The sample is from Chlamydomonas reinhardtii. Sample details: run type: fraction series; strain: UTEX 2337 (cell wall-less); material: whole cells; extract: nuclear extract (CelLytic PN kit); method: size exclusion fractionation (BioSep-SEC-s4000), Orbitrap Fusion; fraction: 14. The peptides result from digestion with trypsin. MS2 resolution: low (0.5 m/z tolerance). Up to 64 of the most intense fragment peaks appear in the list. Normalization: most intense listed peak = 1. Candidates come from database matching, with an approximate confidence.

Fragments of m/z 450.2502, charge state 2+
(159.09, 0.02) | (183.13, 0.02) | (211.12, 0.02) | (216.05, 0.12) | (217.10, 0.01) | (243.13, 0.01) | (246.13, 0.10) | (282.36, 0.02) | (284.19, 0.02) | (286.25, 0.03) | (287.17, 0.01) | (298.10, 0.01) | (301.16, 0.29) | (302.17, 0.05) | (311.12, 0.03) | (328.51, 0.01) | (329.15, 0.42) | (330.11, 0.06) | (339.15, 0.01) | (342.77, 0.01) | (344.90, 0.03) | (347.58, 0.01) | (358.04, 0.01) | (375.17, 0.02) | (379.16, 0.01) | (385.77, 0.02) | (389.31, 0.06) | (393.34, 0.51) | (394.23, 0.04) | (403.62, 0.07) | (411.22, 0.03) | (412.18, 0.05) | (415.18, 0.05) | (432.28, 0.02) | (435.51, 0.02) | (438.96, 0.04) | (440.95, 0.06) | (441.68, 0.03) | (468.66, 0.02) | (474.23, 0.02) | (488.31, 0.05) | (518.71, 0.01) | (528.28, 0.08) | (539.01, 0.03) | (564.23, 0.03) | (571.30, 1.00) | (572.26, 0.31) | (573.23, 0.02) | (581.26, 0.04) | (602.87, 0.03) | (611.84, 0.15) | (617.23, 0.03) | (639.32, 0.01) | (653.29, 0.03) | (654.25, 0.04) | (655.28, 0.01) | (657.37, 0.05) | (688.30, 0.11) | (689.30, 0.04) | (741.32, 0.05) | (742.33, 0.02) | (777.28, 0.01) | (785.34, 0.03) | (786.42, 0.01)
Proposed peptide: TGGLPLDAR (99%)
PTMs: none
Molecular formula: C38H66N12O13
Bonds covered: 5 of 8
Source protein: 4-alpha-glucanotransferase (CHLRE_02g095126v5, A0A2K3E1T5)
Protein positions: 150-158
Taxon: Chlamydomonas reinhardtii
Residues whose order the peaks leave open: T1-G2, L6-D7, A8-R9
Peak assignments:
(159.09, 0.02) = ? | (183.13, 0.02) = ? | (211.12, 0.02) = ? | (216.05, 0.12) = b3 | (217.10, 0.01) = ? | (243.13, 0.01) = ? | (246.13, 0.10) = y2 | (282.36, 0.02) = ? | (284.19, 0.02) = ? | (286.25, 0.03) = ? | (287.17, 0.01) = ? | (298.10, 0.01) = ? | (301.16, 0.29) = a4 | (302.17, 0.05) = ? | (311.12, 0.03) = b4-H2O | (328.51, 0.01) = ? | (329.15, 0.42) = b4 | (330.11, 0.06) = ? | (339.15, 0.01) = ? | (342.77, 0.01) = ? | (344.90, 0.03) = ? | (347.58, 0.01) = ? | (358.04, 0.01) = ? | (375.17, 0.02) = ? | (379.16, 0.01) = ? | (385.77, 0.02) = ? | (389.31, 0.06) = ? | (393.34, 0.51) = ? | (394.23, 0.04) = ? | (403.62, 0.07) = ? | (411.22, 0.03) = ? | (412.18, 0.05) = ? | (415.18, 0.05) = ? | (432.28, 0.02) = ? | (435.51, 0.02) = ? | (438.96, 0.04) = ? | (440.95, 0.06) = ? | (441.68, 0.03) = ? | (468.66, 0.02) = ? | (474.23, 0.02) = y4 | (488.31, 0.05) = ? | (518.71, 0.01) = ? | (528.28, 0.08) = ? | (539.01, 0.03) = ? | (564.23, 0.03) = ? | (571.30, 1.00) = y5 | (572.26, 0.31) = y5 13C | (573.23, 0.02) = ? | (581.26, 0.04) = ? | (602.87, 0.03) = ? | (611.84, 0.15) = ? | (617.23, 0.03) = ? | (639.32, 0.01) = ? | (653.29, 0.03) = ? | (654.25, 0.04) = b7 | (655.28, 0.01) = b7 13C | (657.37, 0.05) = ? | (688.30, 0.11) = ? | (689.30, 0.04) = ? | (741.32, 0.05) = y7 | (742.33, 0.02) = y7 13C | (777.28, 0.01) = ? | (785.34, 0.03) = ? | (786.42, 0.01) = ?